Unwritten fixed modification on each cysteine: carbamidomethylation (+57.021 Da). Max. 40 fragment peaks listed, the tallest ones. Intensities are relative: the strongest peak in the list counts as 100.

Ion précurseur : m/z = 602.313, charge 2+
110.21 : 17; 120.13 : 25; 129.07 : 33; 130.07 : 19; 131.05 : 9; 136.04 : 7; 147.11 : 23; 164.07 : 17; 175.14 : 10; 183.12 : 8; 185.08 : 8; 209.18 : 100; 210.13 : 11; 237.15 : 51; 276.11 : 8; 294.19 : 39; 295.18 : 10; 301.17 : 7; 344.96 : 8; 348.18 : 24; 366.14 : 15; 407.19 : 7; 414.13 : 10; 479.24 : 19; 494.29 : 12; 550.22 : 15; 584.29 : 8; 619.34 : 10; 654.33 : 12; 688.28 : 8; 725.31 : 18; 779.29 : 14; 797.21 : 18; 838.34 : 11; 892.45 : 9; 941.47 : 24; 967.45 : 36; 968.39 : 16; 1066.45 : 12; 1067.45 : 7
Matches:
* HVEIACSIFK (99%)
Chemical formula: C54H86N14O15S; Calculated mass: 1202.6118 Da; Intensity explained: 73%; Order taken from the database: none
Assignments: 120.13 = immonium F; 129.07 = y1-18; 147.11 = y1; 209.18 = a2; 237.15 = b2; 276.11 = y2-18; 294.19 = y2; 348.18 = b3-18; 366.14 = b3; 407.19 = y3; 479.24 = b4; 494.29 = y4; 550.22 = b5; 654.33 = y5; 725.31 = y6; 779.29 = b7-18; 797.21 = b7; 838.34 = y7; 892.45 = b8-18; 967.45 = y8; 968.39 = y8 isotope; 1066.45 = y9; 1067.45 = y9 isotope

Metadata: The sample was prepared from Plasmodium berghei anka. Recorded for this sample: strain: ANKA. MS2 resolution: low (0.5 m/z tolerance).